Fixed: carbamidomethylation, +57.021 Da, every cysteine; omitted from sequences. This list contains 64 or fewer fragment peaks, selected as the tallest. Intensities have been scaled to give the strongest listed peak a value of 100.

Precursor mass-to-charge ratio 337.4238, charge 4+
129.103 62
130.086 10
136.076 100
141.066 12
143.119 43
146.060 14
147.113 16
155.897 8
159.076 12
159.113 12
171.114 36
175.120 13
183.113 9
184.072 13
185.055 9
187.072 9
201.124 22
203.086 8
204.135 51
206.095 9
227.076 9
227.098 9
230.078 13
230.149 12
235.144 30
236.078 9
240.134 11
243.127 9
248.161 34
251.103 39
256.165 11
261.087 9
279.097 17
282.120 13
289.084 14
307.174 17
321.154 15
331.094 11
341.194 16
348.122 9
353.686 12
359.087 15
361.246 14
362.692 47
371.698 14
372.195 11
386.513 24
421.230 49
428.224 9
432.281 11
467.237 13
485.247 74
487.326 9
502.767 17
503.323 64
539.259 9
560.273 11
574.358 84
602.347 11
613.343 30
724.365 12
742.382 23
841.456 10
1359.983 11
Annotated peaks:
y1+ +K	147.113
y2+ +G	204.135
y3+ +H	341.194
y4+ +S	428.224
y5+ +G	485.247
y5++	243.127
y6+ +K	613.343
y6++	307.174
y7+ +E	742.382
y7++	371.698
y8+ +V	841.456
y8++	421.230
y9++ +Y	502.767
y10++ +D	560.273
y1-H2O+	129.103
y1-NH3+	130.086
y5-H2O+	467.237
y7-H2O+	724.365
y7-H2O++	362.692
int(GSH)	282.120
immonium Y	136.076
Best match: INDYVEKGSHGK (0.99)
Mods: none
Molecular formula: C58H91N17O20
Calculated mass: 1345.6626 Da
Matched intensity: 44%
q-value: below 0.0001
Organism: Bos taurus

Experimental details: The origin of the sample is Homo sapiens. Conditioned medium cross-linked with DTBP, GFP-trap pull-down, on-bead reduction/alkylation and trypsin digestion, C18 desalting; 50-min gradient LC-MS/MS on Q Exactive HF; label-free quantification in Proteome Discoverer 2.5. The protease here was trypsin. The instrument was Q Exactive HF, and the fragmentation method was HCD.